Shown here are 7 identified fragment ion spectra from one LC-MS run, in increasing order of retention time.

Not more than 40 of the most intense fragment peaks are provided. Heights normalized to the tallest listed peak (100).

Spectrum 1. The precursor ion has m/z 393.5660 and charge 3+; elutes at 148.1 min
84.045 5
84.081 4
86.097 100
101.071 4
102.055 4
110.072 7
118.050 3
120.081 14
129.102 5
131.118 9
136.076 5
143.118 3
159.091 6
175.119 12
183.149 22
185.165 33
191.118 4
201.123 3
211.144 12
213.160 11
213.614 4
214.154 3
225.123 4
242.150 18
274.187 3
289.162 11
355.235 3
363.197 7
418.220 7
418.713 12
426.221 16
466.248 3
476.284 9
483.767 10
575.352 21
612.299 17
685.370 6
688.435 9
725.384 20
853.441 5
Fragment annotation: immonium Q-NH3 84.045; immonium L/I 86.097; immonium Q 101.071; immonium H 110.072; immonium W 159.091; y1+ 175.119; a2+ 185.165; b2+ 213.160; y4++ 213.614; int(LQ-CO) 214.154; int(LQ) 242.150; y3+ 289.162; int(LQI) 355.235; y6++ 363.197; y7-NH3++ 418.713; y4+ 426.221; y8++ 483.767; y5+ 612.299; y6+ 725.384; y7+ 853.441
Best hit: IVLQIWHGGR
Posterior probability: 99%
Monoisotopic mass: 1177.6720 Da
Precursor mass error: +3.5 ppm
Intensity explained: 67%
Bonds covered: 7 of 9
Observed mass: 1177.676 Da
Residues the ladder does not order: I1-V2

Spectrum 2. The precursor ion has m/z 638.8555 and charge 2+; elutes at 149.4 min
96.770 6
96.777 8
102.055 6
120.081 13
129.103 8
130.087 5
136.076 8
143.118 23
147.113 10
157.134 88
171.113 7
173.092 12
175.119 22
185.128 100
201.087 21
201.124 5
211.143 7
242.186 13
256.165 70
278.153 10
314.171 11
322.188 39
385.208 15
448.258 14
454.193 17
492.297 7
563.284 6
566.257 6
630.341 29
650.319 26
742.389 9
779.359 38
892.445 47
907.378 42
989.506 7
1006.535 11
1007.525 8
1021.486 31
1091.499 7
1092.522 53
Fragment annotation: immonium E 102.055; immonium F 120.081; y1+ 175.119; y4+ 492.297; precursor-NH3++ 630.341; b9+ 989.506; y9+ 1007.525
Best hit: RIGTDLEGFIR
Posterior probability: 90%
Monoisotopic mass: 1275.6935 Da
Precursor mass error: +2.3 ppm
Intensity explained: 11%
Bonds covered: 4 of 10
Observed mass: 1275.696 Da
Residues the ladder does not order: R1-I2, G3-E7, G8-F9
Likely co-fragmented peptide: ALAELESDGLMK (2+, m/z 638.83): y1+ 147.113; b2+ 185.128; b3+ 256.165; y2+ 278.153; b4+ 385.208; y4+ 448.258; y5+ 563.284; y6+ 650.319; y7+ 779.359; y8+ 892.445; y9+ 1021.486; y10+ 1092.522

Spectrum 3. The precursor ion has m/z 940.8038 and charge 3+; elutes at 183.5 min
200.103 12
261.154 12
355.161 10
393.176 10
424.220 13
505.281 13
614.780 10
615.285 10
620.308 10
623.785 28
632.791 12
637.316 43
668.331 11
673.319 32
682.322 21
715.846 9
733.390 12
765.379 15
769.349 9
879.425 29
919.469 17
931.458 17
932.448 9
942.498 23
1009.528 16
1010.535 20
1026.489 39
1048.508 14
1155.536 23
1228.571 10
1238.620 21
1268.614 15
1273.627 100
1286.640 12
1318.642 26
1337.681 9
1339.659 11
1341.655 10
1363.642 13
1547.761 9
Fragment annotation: y2+ 261.154; int(PQE) 355.161; y4+ 505.281; y5+ 620.308; y10++ 637.316; b14-H2O++ 715.846; y6+ 733.390; b15-H2O++ 765.379; int(PQEWLD) 769.349; y23+++ 879.425; y7+ 919.469; y8+ 1048.508; y10+ 1273.627; y23-CH4SO++ 1286.640; y23++ 1318.642; b15+ 1547.761
Best hit: AIPNTHLVM[+15.9949]HGSSSVPQEWLDMINK
Posterior probability: 90%
Monoisotopic mass: 2819.3735 Da
Precursor mass error: +5.7 ppm
Intensity explained: 46%
Bonds covered: 8 of 24
Observed mass: 2819.390 Da
Residues the ladder does not order: A1-I2, P3-V15, P16-Q17, M22-I23, N24-K25

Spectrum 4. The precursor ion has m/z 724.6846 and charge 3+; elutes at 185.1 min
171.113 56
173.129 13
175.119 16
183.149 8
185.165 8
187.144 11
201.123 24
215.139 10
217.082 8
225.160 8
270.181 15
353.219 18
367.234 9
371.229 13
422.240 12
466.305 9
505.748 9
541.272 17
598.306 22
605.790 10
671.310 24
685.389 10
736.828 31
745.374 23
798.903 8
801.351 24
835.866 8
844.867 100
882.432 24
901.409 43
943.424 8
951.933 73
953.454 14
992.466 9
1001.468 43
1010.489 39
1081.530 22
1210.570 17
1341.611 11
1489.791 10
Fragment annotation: b2+ 171.113; int(VT-CO) 173.129; y1+ 175.119; int(TL-CO) 187.144; int(VT) 201.123; int(TL) 215.139; int(SE) 217.082; b3+ 270.181; b4-H2O+ 353.219; b4+ 371.229; b5-H2O+ 466.305; y9++ 505.748; y10++ 541.272; y5+ 598.306; y11++ 605.790; y12++ 671.310; y13++ 736.828; y6+ 745.374; y14++ 801.351; y15-H2O++ 835.866; y15++ 844.867; y7+ 882.432; y16++ 901.409; y17-NH3++ 943.424; y17++ 951.933; y18++ 1001.468; y9+ 1010.489; y10+ 1081.530; y11+ 1210.570; y12+ 1341.611
Best hit: AVVTLSEMMEAGAHFGHQTR
Posterior probability: 99%
Monoisotopic mass: 2171.0252 Da
Precursor mass error: +3.1 ppm
Intensity explained: 89%
Bonds covered: 14 of 19
Observed mass: 2171.032 Da
Residues the ladder does not order: A1-V2, G12-A13, G16-T19

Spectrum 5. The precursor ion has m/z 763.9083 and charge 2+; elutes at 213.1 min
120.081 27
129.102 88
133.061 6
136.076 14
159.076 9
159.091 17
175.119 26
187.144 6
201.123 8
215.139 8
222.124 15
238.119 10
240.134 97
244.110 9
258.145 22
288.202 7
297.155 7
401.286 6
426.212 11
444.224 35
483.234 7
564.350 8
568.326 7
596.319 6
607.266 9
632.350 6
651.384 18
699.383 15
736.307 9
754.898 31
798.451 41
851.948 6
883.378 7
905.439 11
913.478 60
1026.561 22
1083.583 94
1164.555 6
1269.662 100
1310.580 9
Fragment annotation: immonium F 120.081; immonium Y 136.076; immonium W 159.091; y1+ 175.119; b2-H2O+ 240.134; b2+ 258.145; y2+ 288.202; y3+ 401.286; b3-H2O+ 426.212; b3+ 444.224; b4-H2O+ 483.234; y4+ 564.350; b5-H2O+ 596.319; y5+ 651.384; y11++ 699.383; precursor-H2O++ 754.898; y6+ 798.451; y7+ 913.478; y8+ 1026.561; y9+ 1083.583; y10+ 1269.662
Best hit: EKWGIDFSYLLR
Posterior probability: 99%
Monoisotopic mass: 1525.7929 Da
Precursor mass error: +6.0 ppm
Intensity explained: 74%
Bonds covered: 11 of 11
Observed mass: 1525.802 Da
Residues the ladder does not order: none

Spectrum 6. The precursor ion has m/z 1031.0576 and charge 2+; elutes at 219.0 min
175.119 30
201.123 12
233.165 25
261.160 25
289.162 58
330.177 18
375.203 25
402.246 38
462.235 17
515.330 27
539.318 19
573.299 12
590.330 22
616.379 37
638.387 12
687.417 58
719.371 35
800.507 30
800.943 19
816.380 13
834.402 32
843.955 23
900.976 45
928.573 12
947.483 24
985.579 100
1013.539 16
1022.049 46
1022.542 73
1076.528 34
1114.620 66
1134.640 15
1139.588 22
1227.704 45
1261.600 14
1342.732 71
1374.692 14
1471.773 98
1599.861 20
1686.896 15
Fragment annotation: y1+ 175.119; a2+ 233.165; b2+ 261.160; y3+ 289.162; int(NSK) 330.177; b3+ 375.203; y4+ 402.246; b4+ 462.235; y5+ 515.330; b5-NH3+ 573.299; b5+ 590.330; y6+ 616.379; y7+ 687.417; b6+ 719.371; b7+ 834.402; y16++ 843.955; y17++ 900.976; b8+ 947.483; y10+ 985.579; precursor-H2O++ 1022.049; precursor-NH3++ 1022.542; b9+ 1076.528; y11+ 1114.620; y12+ 1227.704; b11+ 1261.600; y13+ 1342.732; b12+ 1374.692; y14+ 1471.773; y15+ 1599.861; y16+ 1686.896
Best hit: FLNSKEDLEGQIATLLGGR
Posterior probability: 99%
Monoisotopic mass: 2060.0902 Da
Precursor mass error: +5.1 ppm
Intensity explained: 87%
Bonds covered: 15 of 18
Observed mass: 2060.101 Da
Residues the ladder does not order: F1-L2, G10-Q11

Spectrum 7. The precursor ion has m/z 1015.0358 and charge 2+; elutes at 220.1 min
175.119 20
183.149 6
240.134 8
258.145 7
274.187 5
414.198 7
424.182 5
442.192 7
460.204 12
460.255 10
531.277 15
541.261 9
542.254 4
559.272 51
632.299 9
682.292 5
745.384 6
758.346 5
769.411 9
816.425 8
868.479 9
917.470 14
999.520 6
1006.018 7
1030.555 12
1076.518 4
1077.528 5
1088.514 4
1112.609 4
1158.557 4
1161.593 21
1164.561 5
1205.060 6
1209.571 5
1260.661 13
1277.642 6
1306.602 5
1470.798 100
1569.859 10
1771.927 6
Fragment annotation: y1+ 175.119; b2-H2O+ 240.134; b2+ 258.145; b4-H2O+ 442.192; b4+ 460.204; y4+ 460.255; a5+ 531.277; b5-H2O+ 541.261; b5+ 559.272; y6+ 632.299; y7+ 745.384; b7+ 769.411; y8+ 816.425; b8+ 868.479; y9+ 917.470; b9+ 999.520; y10+ 1030.555; b10+ 1112.609; y11+ 1161.593; y12+ 1260.661; y14+ 1470.798; y15+ 1569.859; y17+ 1771.927
Best hit: KESDVPIVMLTALGDVADR
Posterior probability: 99%
Monoisotopic mass: 2028.0561 Da
Precursor mass error: +0.4 ppm
Intensity explained: 81%
Bonds covered: 12 of 18
Observed mass: 2028.057 Da
Residues the ladder does not order: K1-E2, S3-D4, P6-I7, G14-D15, V16-D18

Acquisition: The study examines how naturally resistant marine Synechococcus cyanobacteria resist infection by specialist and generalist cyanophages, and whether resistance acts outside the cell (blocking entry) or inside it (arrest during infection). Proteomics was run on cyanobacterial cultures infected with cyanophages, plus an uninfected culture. Recorded for this sample: organism: Synechococcus; treatment: cyanophage infection. Peptides were generated by digestion with trypsin. The peptide ions were fragmented by HCD; the mass spectrometer was Q Exactive.